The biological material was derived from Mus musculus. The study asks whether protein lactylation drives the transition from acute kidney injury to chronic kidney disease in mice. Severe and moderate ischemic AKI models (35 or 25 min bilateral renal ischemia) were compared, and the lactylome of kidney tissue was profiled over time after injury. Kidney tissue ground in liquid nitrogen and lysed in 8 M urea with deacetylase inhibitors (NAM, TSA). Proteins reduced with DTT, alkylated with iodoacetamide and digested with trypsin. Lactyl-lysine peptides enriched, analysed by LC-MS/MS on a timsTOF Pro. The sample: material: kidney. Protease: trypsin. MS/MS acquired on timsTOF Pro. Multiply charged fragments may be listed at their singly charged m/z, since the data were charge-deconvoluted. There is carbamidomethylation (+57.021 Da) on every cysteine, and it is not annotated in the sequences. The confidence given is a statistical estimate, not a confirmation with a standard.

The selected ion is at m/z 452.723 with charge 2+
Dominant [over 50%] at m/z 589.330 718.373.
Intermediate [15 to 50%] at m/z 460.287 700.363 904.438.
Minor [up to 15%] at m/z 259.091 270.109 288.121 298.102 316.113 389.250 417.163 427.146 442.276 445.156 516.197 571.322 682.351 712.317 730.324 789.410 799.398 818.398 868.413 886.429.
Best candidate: DAEEAK[hydroxyisobutyryl]R [very likely]
Modifications: hydroxyisobutyrylation on K6
Formula: C36H61N11O16
Calculated mass: 903.4298 Da
Intensity explained: 92%
Bonds covered: 6 of 6
Precursor neutral mass: 903.431 Da
Order taken from the database: none
Fragment ions: 259.09 = int EE, 288.12 = a3, 298.10 = b3-H2O, 316.11 = b3, 389.25 = y2, 417.16 = a4, 427.15 = b4-H2O, 442.28 = y3-H2O, 445.16 = b4, 460.29 = y3, 516.20 = b5, 571.32 = y4-H2O, 589.33 = y4, 700.36 = y5-H2O, 712.32 = b6-H2O, 718.37 = y5, 730.32 = b6, 789.41 = y6, 904.44 = p